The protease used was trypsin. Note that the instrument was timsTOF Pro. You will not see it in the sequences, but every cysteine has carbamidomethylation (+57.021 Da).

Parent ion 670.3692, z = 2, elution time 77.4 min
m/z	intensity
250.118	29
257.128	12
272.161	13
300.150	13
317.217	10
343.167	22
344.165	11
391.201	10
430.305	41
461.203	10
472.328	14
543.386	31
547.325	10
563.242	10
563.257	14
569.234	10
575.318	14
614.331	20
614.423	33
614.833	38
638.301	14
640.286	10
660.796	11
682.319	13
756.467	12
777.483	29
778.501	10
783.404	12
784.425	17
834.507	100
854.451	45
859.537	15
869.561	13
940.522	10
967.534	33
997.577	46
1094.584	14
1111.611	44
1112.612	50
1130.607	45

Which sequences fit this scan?
DINYGYAILGIK
Match confidence: 99%

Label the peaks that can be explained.
y3 at 317.217, b3 at 343.167, y4 at 430.305, y5 at 543.386, b5 at 563.242, y6 at 614.423, y7 at 777.483, y8 at 834.507, y9 at 997.577, y10-NH3 at 1094.584, y10 at 1111.611, y10 M+1 at 1112.612

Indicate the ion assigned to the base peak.
Peak m/z 834.507 -> y8: the last 8 residues (GYAILGIK), charge 1+.

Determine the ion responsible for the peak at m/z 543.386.
That's y5 at m/z 543.386, in other words the last 5 residues (ILGIK), charge 1+.

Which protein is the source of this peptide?
F-box domain-containing protein (EDS130_LOCUS36279, A0A815LCJ9, Adineta ricciae), residues 528 to 539 (not unique: other genes encoding it, 1).

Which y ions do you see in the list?
y3, y4, y5, y6, y7, y8, y9 and y10.